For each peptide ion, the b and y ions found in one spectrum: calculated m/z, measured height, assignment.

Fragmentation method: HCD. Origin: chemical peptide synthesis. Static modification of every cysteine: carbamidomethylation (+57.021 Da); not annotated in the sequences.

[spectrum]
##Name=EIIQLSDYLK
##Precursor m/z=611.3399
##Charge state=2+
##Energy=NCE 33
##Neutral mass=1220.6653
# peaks
147.113,100 (y1);
243.134,45 (b2);
260.197,14 (y2);
313.163,4 (y5^2+);
356.218,3 (b3);
423.260,20 (y3);
433.735,1 (y7^2+);
484.277,2 (b4);
490.277,7 (y8^2+);
538.287,13 (y4);
625.319,52 (y5);
738.403,73 (y6);
866.462,51 (y7);
979.546,53 (y8)

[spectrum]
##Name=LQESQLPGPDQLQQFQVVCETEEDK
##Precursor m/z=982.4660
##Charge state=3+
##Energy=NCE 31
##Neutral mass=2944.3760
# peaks
147.113,44 (y1);
242.150,64 (b2);
262.140,73 (y2);
311.140,16 (y5^2+);
371.193,35 (b3);
586.283,21 (b5);
621.273,24 (y5);
692.308,14 (y11^2+);
699.367,61 (b6);
750.315,7 (y6);
853.441,26 (b8);
910.346,43 (y7);
950.494,17 (b9);
1009.414,30 (y8);
1108.483,21 (y9);
1124.015,100 (y19^2+);
1288.103,7 (y22^2+);
1306.664,18 (b12);
1383.610,31 (y11);
1416.653,52 (y24^2+);
1434.722,8 (b13);
1511.668,10 (y12);
1562.781,6 (b14);
1880.870,4 (y15)

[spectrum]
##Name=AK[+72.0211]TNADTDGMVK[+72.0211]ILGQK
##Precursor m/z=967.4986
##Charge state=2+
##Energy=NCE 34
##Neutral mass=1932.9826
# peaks
147.113,20 (y1);
272.160,100 (b2);
275.171,8 (y2);
332.193,54 (y3);
373.208,39 (b3);
445.277,92 (y4);
487.251,10 (b4);
558.288,22 (b5);
558.361,51 (y5);
758.477,58 (y6);
857.545,32 (y7);
988.586,10 (y8);
1045.607,49 (y9);
1077.452,6 (b10);
1160.634,28 (y10);
1261.682,44 (y11);
1376.709,57 (y12);
1447.746,24 (y13);
1561.789,21 (y14);
1662.837,33 (y15)

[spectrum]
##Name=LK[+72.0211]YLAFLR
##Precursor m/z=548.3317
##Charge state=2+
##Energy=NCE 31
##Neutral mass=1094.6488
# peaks
175.119,11 (y1);
288.203,4 (y2);
310.200,1 (y5^2+);
314.207,36 (b2);
391.732,1 (y6^2+);
404.734,1 (b6^2+);
435.271,8 (y3);
461.276,1 (b7^2+);
477.271,11 (b3);
491.790,5 (y7^2+);
506.309,20 (y4);
590.355,1 (b4);
619.393,33 (y5);
661.392,1 (b5);
782.456,100 (y6);
808.460,1 (b6);
982.572,16 (y7)

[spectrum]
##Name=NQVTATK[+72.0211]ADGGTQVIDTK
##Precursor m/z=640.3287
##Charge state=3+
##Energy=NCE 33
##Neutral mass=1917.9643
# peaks
147.113,26 (y1);
243.109,100 (b2);
248.160,60 (y2);
342.177,53 (b3);
352.203,2 (y6^2+);
363.187,59 (y3);
408.217,4 (b7^2+);
443.225,26 (b4);
476.271,49 (y4);
501.249,16 (b9^2+);
514.262,16 (b5);
575.340,33 (y5);
608.794,4 (b12^2+);
615.310,18 (b6);
703.398,16 (y6);
804.446,16 (y7);
815.426,6 (b7);
861.468,22 (y8);
886.463,4 (b8);
918.489,54 (y9);
1001.490,39 (b9);
1033.516,65 (y10);
1104.553,47 (y11);
1304.669,4 (y12)